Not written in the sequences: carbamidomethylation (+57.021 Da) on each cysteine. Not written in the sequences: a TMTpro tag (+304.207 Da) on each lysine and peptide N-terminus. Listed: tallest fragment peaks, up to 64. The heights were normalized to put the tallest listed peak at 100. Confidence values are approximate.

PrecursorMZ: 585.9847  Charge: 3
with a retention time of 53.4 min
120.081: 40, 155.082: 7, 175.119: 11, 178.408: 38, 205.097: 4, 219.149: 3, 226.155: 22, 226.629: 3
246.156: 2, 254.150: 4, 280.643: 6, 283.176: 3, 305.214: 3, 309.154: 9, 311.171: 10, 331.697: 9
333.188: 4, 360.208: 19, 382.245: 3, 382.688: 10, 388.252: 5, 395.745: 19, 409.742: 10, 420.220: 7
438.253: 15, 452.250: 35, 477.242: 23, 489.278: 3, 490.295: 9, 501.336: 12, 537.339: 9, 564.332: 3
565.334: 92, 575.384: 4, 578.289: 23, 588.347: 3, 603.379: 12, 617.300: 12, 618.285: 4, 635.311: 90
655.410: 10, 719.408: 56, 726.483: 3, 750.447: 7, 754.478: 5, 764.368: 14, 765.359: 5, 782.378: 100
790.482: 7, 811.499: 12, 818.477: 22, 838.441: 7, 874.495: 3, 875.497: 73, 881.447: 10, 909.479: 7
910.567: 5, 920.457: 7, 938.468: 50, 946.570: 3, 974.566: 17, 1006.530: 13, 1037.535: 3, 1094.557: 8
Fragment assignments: {"120.081": "imm(F)", "155.082": "int PG", "175.119": "y1", "205.097": "int FG", "246.156": "y2", "254.150": "int PGV", "280.643": "y6-H2O^2+", "305.214": "cleaved tag", "309.154": "y7-H2O^2+", "311.171": "int PGVG", "333.188": "y3", "382.688": "y8-H2O^2+", "420.220": "y4", "452.250": "b1", "477.242": "y5", "501.336": "b2-CH4SO", "537.339": "a2", "565.334": "b2", "578.289": "y6", "617.300": "y7-H2O", "618.285": "y7-NH3", "635.311": "y7", "655.410": "b4-CH4SO", "719.408": "b4", "754.478": "b5-CH4SO", "764.368": "y8-H2O", "765.359": "y8-NH3", "782.378": "y8", "790.482": "a5", "811.499": "b6-CH4SO", "818.477": "b5", "875.497": "b6", "881.447": "y9", "910.567": "b7-CH4SO", "920.457": "y10-H2O", "938.468": "y10", "946.570": "a7", "974.566": "b7", "1037.535": "y11", "1094.557": "y12"}
First choice: M[+15.9949]LPGVGVFGTGSSAR, 0.99
Mods: oxidation on M1 | Elemental formula: C70[13C]7H127N19[15N]2O23S | Calculated monoisotopic mass: 1754.9310 Da | Source protein: Glucose-fructose oxidoreductase domain-containing protein 2 (GFOD2, Q3B7J2) | Species: Homo sapiens | Neutral mass: 1754.932 Da | Residues whose order the peaks leave open: none

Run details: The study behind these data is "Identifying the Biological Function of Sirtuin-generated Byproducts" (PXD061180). Source species: Homo sapiens. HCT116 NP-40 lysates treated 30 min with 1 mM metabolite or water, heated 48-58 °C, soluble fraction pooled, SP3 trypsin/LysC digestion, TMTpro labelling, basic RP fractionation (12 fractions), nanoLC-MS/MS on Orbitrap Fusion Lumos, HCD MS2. Recorded for this sample: strain: HCT116; material: cell lysate; extract: soluble fraction after 48-58 °C heat gradient; multiplexed treatments: water control, O-acetyl-ADP-ribose, ADP-ribose, nicotinamide, NAD, AMP (1 mM each). Protease used: trypsin. MS2 spectra: HCD, acquired on Orbitrap Fusion Lumos.